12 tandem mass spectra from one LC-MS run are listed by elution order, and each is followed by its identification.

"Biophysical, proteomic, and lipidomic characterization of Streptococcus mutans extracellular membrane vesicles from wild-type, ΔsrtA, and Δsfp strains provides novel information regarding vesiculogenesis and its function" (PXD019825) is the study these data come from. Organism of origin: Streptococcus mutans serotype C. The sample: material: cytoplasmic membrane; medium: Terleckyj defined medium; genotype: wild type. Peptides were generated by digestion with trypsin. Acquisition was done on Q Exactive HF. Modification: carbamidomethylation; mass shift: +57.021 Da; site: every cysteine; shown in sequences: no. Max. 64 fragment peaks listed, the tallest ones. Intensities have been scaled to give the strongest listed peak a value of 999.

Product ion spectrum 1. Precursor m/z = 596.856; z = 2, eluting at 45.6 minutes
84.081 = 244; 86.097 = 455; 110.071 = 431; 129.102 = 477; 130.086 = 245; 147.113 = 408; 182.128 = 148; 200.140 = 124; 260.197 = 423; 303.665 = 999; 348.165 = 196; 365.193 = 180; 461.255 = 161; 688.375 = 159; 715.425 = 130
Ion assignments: 147.113: y1 +K; 260.197: y2 +I; 715.425: y6; 365.193: b3 +QVH; 129.102: y1-H2O; 130.086: y1-NH3; 348.165: b3-NH3; 461.255: b4-NH3; 688.375: b6-NH3; 200.140: a2; 84.081: immonium K-NH3; 86.097: immonium L/I; 110.071: immonium H
Likeliest peptide: QVHINIVEIK 90%
Modifications: none; Elemental formula: C54H93N15O15; Calculated mass: 1191.6976 Da; Backbone bonds with an ion: 4 of 9; Source protein: Small ribosomal subunit protein uS3 (rpsC, P59186); Taxon: Streptococcus mutans

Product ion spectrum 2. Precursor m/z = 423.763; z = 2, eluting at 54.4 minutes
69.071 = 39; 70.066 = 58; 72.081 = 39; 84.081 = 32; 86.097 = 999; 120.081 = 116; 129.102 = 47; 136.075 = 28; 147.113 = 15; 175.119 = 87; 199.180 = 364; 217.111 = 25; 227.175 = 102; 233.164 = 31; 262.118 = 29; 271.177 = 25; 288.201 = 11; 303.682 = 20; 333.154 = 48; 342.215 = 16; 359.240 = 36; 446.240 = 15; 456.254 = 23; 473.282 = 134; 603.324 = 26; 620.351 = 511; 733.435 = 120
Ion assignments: 175.119: y1 +R; 288.201: y2 +I; 359.240: y3 +A; 473.282: y4 +N; 620.351: y5 +F; 733.435: y6 +L; 227.175: b2 +IL; 271.177: y2-NH3; 342.215: y3-NH3; 456.254: y4-NH3; 603.324: y5-NH3; 199.180: a2; 262.118: int FN; 333.154: int FNA; 446.240: int LFNA; 86.097: immonium L/I; 120.081: immonium F
Likeliest peptide: ILFNAIR 99%
Modifications: none; Elemental formula: C40H67N11O9; Calculated mass: 845.5123 Da; Backbone bonds with an ion: 6 of 6; Source protein: Ribonuclease J (rnj, A0AAX1K145); Taxon: Streptococcus mutans

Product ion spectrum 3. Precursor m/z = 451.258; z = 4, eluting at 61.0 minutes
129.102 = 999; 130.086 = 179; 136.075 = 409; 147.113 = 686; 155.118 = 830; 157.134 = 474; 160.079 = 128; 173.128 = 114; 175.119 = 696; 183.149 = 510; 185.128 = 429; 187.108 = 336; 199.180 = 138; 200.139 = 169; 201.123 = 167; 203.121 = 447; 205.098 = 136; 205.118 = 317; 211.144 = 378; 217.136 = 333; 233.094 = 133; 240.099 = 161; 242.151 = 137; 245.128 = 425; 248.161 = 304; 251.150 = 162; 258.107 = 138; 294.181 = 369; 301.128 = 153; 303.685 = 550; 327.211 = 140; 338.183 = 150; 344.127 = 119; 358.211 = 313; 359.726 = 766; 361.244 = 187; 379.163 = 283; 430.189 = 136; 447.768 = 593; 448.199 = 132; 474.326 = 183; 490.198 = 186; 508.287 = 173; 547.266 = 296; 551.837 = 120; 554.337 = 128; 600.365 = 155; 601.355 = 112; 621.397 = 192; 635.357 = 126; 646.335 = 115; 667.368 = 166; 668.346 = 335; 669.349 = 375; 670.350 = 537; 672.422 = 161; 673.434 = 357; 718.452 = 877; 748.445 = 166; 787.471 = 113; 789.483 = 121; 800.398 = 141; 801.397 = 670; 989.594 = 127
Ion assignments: 147.113: y1 +K; 248.161: y2 +T; 361.244: y3 +I; 635.357: y5 +HH; 748.445: y6 +L; 989.594: y8 +LQ; 551.837: y9^2+ +L; 600.365: y10^2+ +P; 233.094: b2 +MT; 490.198: b4 +EQ; 129.102: y1-H2O; 130.086: y1-NH3; 344.127: b3-H2O; 205.098: a2
Likeliest peptide: MTEQLPLLQLHHITK 90%
Modifications: none; Elemental formula: C81H136N22O22S; Calculated mass: 1800.9920 Da; Backbone bonds with an ion: 10 of 14; Source protein: ABC transporter ATP-binding protein (IGS65_002335, A0AAX1K3Q0); Taxon: Streptococcus mutans
Likely also present: IAPFILTK [z=2] - 185.128: b2; 474.326: y4; 621.397: y5; 718.452: y6; 789.483: y7

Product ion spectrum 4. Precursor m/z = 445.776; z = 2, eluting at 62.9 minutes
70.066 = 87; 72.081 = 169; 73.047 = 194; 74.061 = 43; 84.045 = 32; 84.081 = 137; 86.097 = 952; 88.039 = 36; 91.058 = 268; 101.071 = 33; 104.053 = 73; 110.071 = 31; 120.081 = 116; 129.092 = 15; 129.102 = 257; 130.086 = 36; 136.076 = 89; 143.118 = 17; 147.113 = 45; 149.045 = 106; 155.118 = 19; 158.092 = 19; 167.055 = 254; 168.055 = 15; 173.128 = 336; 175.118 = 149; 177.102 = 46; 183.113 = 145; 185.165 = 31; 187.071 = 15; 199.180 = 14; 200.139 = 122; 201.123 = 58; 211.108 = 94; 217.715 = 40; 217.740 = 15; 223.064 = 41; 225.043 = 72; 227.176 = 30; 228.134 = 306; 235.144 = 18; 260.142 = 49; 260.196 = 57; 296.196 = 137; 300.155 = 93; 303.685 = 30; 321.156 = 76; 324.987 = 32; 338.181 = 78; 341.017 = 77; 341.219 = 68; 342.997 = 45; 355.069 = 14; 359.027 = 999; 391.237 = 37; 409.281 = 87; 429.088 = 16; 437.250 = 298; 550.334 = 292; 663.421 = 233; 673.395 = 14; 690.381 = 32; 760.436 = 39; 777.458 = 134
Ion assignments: 175.118: y1 +R; 338.181: y2 +Y; 437.250: y3 +V; 550.334: y4 +L; 663.421: y5 +L; 777.458: y6 +N; 228.134: b2 +LN; 341.219: b3 +L; 158.092: y1-NH3; 321.156: y2-NH3; 760.436: y6-NH3; 211.108: b2-NH3; 200.139: a2; 199.180: int LL-CO; 227.176: int LL; 72.081: immonium V; 86.097: immonium L/I; 136.076: immonium Y
Likeliest peptide: LNLLVYR 99%
Modifications: none; Elemental formula: C42H71N11O10; Calculated mass: 889.5385 Da; Backbone bonds with an ion: 6 of 6; Source protein: ABC transporter ATP-binding protein (IGS65_003585, A0AAX1K4C0); Taxon: Streptococcus mutans

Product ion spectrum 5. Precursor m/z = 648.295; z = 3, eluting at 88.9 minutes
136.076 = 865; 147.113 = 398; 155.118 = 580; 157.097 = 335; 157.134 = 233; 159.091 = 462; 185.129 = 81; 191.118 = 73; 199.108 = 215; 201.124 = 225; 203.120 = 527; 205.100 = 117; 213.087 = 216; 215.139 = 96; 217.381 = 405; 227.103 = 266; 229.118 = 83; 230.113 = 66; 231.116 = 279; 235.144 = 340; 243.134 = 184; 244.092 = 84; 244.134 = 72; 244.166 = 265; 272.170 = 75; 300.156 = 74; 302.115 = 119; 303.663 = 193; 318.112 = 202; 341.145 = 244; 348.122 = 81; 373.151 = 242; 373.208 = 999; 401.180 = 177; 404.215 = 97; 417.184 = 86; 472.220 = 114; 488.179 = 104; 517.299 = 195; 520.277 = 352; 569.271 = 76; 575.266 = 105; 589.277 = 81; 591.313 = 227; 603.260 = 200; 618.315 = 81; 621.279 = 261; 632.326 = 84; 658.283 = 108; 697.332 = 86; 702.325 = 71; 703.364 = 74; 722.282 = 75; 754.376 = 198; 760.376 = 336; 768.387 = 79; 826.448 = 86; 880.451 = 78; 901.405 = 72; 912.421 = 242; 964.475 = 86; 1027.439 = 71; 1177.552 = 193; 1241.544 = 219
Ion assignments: 147.113: y1 +K; 373.208: y3 +PE; 520.277: y4 +F; 591.313: y5 +A; 754.376: y6 +Y; 901.405: y7 +M[+15.9949]; 1241.544: y10 +PDQ; 621.279: y10^2+; 231.116: b2 +VM; 417.184: b4 +AD; 603.260: b5 +W; 702.325: b6 +V; 1177.552: y10-CH4SO; 589.277: y10-CH4SO^2+; 203.120: a2; 575.266: a5; 199.108: int PE-CO; 213.087: int PD; 227.103: int PE; 244.092: int DQ; 302.115: int DW; 318.112: int MAD; 341.145: int PDQ; 373.151: int ADW; 401.180: int DWV; 472.220: int ADWV; 488.179: int PDQM[+15.9949]; 722.282: int PDQM[+15.9949]YA; 136.076: immonium Y; 159.091: immonium W
Likeliest peptide: VMADWVPDQM[+15.9949]YAFPEK 99%
Modifications: oxidation on M10; Elemental formula: C89H127N19O26S2; Calculated mass: 1941.8641 Da; Backbone bonds with an ion: 10 of 15; Source protein: Glucosyltransferase-I (gtfB, P08987); Taxon: Streptococcus mutans

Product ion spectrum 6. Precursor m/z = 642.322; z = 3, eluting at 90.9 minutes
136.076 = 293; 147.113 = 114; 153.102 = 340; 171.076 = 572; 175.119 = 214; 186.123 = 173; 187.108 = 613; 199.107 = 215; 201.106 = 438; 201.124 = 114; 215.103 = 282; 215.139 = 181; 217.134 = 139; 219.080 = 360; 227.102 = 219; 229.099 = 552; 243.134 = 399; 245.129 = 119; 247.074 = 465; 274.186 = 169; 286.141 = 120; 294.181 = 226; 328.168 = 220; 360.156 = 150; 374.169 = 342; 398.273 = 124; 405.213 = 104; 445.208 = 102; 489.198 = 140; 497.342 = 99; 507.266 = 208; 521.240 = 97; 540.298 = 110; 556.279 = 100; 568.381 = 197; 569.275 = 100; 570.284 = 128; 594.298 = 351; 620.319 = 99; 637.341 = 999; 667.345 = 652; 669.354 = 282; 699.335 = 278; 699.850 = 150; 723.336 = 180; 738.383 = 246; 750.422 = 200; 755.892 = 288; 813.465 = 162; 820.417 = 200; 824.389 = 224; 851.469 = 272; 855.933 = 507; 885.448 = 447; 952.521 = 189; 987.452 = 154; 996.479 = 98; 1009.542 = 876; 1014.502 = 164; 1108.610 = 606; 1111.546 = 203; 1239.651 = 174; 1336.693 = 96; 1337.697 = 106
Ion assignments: 175.119: y1 +R; 755.892: y12^2+; 820.417: y13^2+ +E; 855.933: y14^2+ +A; 215.103: b2 +DV; 286.141: b3 +A; 187.108: a2
Likeliest peptide: DVAEILEQMEHAEVRR 90%
Modifications: none; Elemental formula: C80H133N25O28S; Calculated mass: 1923.9473 Da; Backbone bonds with an ion: 4 of 15; Source protein: Polyribonucleotide nucleotidyltransferase (pnp, Q8DWB2); Taxon: Streptococcus mutans
Likely also present: GKIVVAMNPEFAPFEFK [z=3] - 147.113: y1; 186.123: b2; 294.181: y2; 398.273: b4; 497.342: b5; 568.381: b6; 667.345: y5; 738.383: y6; 813.465: b8; 885.448: y7; 1111.546: y9

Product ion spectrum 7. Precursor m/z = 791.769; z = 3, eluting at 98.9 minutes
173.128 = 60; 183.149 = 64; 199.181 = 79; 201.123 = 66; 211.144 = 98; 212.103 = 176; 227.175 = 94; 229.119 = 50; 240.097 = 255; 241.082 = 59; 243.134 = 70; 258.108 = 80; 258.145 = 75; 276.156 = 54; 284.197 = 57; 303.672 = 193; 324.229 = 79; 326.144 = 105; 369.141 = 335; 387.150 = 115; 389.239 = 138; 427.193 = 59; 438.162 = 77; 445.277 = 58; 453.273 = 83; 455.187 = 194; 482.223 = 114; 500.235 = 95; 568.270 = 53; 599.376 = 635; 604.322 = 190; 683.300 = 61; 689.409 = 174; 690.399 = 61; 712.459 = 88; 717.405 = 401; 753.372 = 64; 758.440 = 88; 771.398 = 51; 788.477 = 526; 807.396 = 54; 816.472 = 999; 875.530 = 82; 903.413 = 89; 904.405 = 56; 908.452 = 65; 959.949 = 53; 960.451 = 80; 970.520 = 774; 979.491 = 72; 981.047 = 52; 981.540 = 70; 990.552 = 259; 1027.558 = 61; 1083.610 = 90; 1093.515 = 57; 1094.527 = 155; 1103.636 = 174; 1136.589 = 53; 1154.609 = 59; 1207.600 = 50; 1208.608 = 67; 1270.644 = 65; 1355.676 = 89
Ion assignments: 276.156: y2 +EK; 389.239: y3 +L; 599.376: y5 +PI; 712.459: y6 +I; 875.530: y7 +Y; 990.552: y8 +D; 1103.636: y9 +I; 604.322: b5; 717.405: b6 +I; 816.472: b7 +V; 1270.644: b11; 258.145: y2-H2O; 689.409: a6; 788.477: a7; 324.229: int IPI; 326.144: int PNN; 453.273: int PILE; 455.187: int PNNE; 568.270: int PNNEI; 683.300: int PNNEID
Likeliest peptide: RQATFIVPNNEIDYIPILEK 99%
Modifications: none; Elemental formula: C109H173N27O32; Calculated mass: 2372.2740 Da; Backbone bonds with an ion: 10 of 19; Source protein: DUF4956 domain-containing protein (IGS65_008900, A0AAX1K2W4); Taxon: Streptococcus mutans

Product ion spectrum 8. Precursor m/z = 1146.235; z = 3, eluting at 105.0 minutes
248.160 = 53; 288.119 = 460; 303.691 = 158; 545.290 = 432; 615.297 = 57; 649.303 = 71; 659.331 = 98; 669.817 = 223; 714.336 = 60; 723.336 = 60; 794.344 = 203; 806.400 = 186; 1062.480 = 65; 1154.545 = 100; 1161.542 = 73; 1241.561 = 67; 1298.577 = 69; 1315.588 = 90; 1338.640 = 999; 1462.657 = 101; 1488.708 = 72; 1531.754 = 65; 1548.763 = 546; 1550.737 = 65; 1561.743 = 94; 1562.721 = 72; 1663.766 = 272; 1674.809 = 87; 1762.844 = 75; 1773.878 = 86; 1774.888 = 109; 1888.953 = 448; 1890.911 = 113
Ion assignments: 248.160: y2 +TK; 545.290: y5 +PEA; 659.331: y6 +N; 806.400: y7 +F; 1154.545: y10 +GYQ; 1241.561: y11 +S; 1338.640: y12 +P; 669.817: y12^2+; 1548.763: y14 +PL; 1663.766: y15 +D; 1762.844: y16 +V; 288.119: b3 +TAD; 1315.588: b13; 1462.657: b14 +F; 1561.743: b15 +V; 1674.809: b16 +L; 1773.878: b17 +V; 1888.953: b18 +D; 1531.754: y14-NH3; 1298.577: b13-NH3; 649.303: b13-H2O^2+; 723.336: b14-NH3^2+; 1550.737: b29-H2O^2+; 1774.888: b17 isotope
Likeliest peptide: TADLPAGRDETTSFVLVDPLPSGYQFNPEATK 90%
Modifications: none; Elemental formula: C153H234N38O52; Calculated mass: 3435.6834 Da; Backbone bonds with an ion: 14 of 31

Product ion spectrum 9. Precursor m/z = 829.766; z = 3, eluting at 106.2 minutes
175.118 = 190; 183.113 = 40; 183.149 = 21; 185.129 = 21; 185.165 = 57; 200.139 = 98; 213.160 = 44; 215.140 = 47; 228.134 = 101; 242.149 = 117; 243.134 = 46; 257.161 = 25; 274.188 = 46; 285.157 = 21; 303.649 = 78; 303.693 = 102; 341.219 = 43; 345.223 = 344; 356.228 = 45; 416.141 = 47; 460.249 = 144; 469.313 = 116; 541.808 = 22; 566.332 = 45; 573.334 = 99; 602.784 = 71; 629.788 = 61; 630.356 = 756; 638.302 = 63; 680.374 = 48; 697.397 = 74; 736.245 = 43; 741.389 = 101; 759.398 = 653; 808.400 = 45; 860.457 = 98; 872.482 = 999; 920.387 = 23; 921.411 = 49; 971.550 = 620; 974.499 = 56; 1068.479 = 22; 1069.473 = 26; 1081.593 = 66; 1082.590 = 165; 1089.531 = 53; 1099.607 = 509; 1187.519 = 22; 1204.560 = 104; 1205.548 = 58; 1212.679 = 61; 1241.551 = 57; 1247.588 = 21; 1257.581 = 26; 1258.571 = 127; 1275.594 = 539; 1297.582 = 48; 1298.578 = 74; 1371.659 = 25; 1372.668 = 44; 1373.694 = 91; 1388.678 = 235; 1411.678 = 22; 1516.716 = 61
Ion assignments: 175.118: y1 +R; 274.188: y2 +V; 345.223: y3 +A; 460.249: y4 +D; 573.334: y5 +L; 630.356: y6 +G; 759.398: y7 +E; 872.482: y8 +L; 971.550: y9 +V; 1099.607: y10 +Q; 356.228: b3 +KIN; 469.313: b4 +I; 697.397: b6 +NN; 860.457: b7 +Y; 974.499: b8 +N; 1089.531: b9 +D; 1204.560: b10 +D; 602.784: b10^2+; 1275.594: b11 +A; 638.302: b11^2+; 1388.678: b12 +I; 808.400: b14^2+ +QV; 257.161: y2-NH3; 741.389: y7-H2O; 1081.593: y10-H2O; 1082.590: y10-NH3; 566.332: b5-NH3; 680.374: b6-NH3; 1257.581: b11-H2O; 1258.571: b11-NH3; 629.788: b11-NH3^2+; 1371.659: b12-NH3; 185.129: int AI; 185.165: int VL-CO; 200.139: int IN-CO; 213.160: int VL; 215.140: int LE-CO; 228.134: int IN; 242.149: int IQ; 243.134: int LE; 341.219: int INI; 416.141: int NDDA
Likeliest peptide: KININNYNDDAIQVLEGLDAVR 99%
Modifications: none; Elemental formula: C107H175N31O37; Calculated mass: 2486.2765 Da; Backbone bonds with an ion: 18 of 21; Source protein: DNA topoisomerase 4 subunit B (parE, A0AAX1K4A9); Taxon: Streptococcus mutans

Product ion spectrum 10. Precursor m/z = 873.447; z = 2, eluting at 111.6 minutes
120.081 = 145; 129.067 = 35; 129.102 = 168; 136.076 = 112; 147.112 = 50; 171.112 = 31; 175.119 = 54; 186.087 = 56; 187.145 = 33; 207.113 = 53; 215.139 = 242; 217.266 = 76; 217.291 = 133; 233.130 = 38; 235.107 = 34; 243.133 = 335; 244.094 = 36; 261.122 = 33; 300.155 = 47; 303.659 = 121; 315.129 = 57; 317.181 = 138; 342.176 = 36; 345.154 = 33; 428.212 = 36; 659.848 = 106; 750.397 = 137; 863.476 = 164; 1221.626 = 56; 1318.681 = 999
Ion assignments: 175.119: y1 +R; 750.397: y6; 863.476: y7 +L; 1221.626: y11; 1318.681: y12 +P; 659.848: y12^2+; 243.133: b2 +IE; 300.155: b3 +G; 428.212: b4 +Q; 215.139: a2; 186.087: int GQ; 315.129: int EGQ
Likeliest peptide: IEGQPGSDVLSMMLLR 90%
Modifications: none; Elemental formula: C74H128N20O24S2; Calculated mass: 1744.8852 Da; Backbone bonds with an ion: 7 of 15; Source protein: Ribonuclease R (vacB, Q8CWW9); Taxon: Streptococcus mutans

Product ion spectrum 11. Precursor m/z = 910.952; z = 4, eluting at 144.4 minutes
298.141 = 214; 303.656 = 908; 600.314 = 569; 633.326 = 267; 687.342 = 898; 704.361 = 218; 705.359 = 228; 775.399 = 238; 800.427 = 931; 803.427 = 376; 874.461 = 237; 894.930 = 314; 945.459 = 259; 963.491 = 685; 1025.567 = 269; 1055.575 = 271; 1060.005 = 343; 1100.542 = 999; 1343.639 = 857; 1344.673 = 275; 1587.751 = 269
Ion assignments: 600.314: y5; 687.342: y6 +S; 800.427: y7 +L; 963.491: y8 +Y; 1100.542: y9 +H; 894.930: y16^2+; 945.459: y17^2+ +T; 1060.005: y19^2+ +TQ; 633.326: b6; 704.361: b7 +A; 803.427: b8 +V; 874.461: b9 +A; 298.141: b3-H2O
Likeliest peptide: VTDFGIAVAFAETSLTQTNSMLGSVHYLSPEQAR 90%
Modifications: none; Elemental formula: C160H250N42O53S; Calculated mass: 3639.7879 Da; Backbone bonds with an ion: 12 of 33; Source protein: Serine/threonine-protein kinase StkP (pknB, A0AAX1K050); Taxon: Streptococcus mutans

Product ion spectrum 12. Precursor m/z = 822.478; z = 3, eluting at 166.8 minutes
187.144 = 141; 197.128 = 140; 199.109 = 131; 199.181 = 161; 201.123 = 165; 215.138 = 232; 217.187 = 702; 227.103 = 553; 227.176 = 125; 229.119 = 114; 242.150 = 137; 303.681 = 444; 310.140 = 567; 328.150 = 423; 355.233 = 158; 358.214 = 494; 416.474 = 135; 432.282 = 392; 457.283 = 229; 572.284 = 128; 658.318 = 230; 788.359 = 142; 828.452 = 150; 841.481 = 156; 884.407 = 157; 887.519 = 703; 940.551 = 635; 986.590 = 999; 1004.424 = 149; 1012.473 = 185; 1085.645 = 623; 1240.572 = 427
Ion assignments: 432.282: y4; 887.519: y8; 986.590: y9 +V; 1085.645: y10 +V; 227.176: b2 +IL; 355.233: b3 +Q; 841.481: b7; 940.551: b8 +V; 199.181: a2; 310.140: int PET-H2O; 328.150: int PET; 358.214: int PLF; 457.283: int PLFV
Likeliest peptide: ILQEPLFVPETIVVNDLLTALK 90%
Modifications: none; Elemental formula: C116H193N25O33; Calculated mass: 2464.4193 Da; Backbone bonds with an ion: 8 of 21